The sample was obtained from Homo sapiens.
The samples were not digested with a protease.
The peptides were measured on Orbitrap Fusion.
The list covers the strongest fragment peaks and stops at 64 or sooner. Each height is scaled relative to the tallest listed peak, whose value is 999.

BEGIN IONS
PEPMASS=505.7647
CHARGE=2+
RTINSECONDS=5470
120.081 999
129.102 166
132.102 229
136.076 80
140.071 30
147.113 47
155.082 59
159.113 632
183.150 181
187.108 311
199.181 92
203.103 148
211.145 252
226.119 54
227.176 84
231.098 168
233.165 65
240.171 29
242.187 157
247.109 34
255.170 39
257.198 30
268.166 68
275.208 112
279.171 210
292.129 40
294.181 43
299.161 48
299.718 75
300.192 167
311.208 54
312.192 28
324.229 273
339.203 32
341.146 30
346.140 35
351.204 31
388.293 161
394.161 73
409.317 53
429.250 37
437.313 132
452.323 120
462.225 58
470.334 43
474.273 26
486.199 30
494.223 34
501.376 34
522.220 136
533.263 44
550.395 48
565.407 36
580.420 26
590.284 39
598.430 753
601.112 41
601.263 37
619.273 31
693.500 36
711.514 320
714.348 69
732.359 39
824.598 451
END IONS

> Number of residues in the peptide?
A total of 9 residues.

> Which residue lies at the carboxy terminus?
Leucine or isoleucine, L/I.

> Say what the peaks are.
132.102 → y1
279.171 → y2
231.098 → b2
394.161 → b3
522.220 → b5
619.273 → b6
732.359 → b7
601.263 → b6-H2O
714.348 → b7-H2O
203.103 → a2
494.223 → a5
226.119 → int. AGP
268.166 → int. GPL
292.129 → int. YAG
339.203 → int. AGPL
120.081 → imm. F
136.076 → imm. Y

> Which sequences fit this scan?
TEYAGPLFI
Match confidence: 99%

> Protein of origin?
Very-long-chain enoyl-CoA reductase (TECR, Q9NZ01), residues 93 to 101.

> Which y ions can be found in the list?
y1 and y2.